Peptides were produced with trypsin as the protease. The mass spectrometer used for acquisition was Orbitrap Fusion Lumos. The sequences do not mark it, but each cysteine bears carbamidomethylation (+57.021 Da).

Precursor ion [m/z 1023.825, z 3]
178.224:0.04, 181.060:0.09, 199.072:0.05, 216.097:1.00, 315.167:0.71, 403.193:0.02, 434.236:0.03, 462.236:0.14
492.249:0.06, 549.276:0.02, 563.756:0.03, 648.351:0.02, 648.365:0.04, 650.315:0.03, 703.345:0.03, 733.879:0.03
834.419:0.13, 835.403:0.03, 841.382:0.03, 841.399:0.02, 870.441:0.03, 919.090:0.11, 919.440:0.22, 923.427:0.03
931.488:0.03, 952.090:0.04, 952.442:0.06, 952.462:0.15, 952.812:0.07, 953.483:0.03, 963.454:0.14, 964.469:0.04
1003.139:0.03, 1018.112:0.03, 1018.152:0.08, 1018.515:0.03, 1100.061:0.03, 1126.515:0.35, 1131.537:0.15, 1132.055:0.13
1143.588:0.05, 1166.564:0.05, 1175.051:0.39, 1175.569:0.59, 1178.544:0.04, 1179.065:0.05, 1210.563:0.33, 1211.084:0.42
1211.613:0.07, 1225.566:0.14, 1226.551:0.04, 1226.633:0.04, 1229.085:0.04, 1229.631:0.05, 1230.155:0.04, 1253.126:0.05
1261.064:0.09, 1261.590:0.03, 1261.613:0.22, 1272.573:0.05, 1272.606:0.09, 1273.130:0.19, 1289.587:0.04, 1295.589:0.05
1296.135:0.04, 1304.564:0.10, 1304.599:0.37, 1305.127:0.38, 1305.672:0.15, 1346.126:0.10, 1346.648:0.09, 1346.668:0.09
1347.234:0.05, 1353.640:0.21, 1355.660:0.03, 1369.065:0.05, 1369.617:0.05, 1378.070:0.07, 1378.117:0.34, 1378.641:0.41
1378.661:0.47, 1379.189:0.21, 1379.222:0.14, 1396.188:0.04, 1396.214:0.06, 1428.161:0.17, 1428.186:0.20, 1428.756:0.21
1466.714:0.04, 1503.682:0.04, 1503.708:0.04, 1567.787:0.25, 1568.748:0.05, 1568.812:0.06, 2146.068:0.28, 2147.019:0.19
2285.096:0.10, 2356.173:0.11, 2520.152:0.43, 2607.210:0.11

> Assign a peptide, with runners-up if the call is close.
SQVFSTASDNQHTVTIQVYEGERPM[Oxidation]TK (prob. 0.99)

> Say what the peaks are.
492.249	y4
648.351	y5
834.419	y7
963.454	y8
1126.515	y9
563.756	y9++
1225.566	y10
1353.640	y11
1466.714	y12
733.879	y12++
1567.787	y13
2147.019	y18
1131.537	y19++
1175.051	y20++
1210.563	y21++
1304.599	y23++
216.097	b2
315.167	b3
462.236	b4
549.276	b5
650.315	b6
923.427	b9
1289.587	b23++
2285.096	y20-CH4SO
1166.564	y20-NH3++
1295.589	y23-H2O++
1369.617	y24-NH3++
199.072	b2-NH3
703.345	b7-H2O
434.236	a4
1018.152	parent-NH3+++

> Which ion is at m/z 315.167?
Peak at m/z 315.167, assigned b3: the first 3 residues (SQV), charge 1+.

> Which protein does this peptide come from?
Endoplasmic reticulum chaperone BiP (Hsc70-3, P29844), residues 448 to 474 (other genes whose proteins hold it: 1).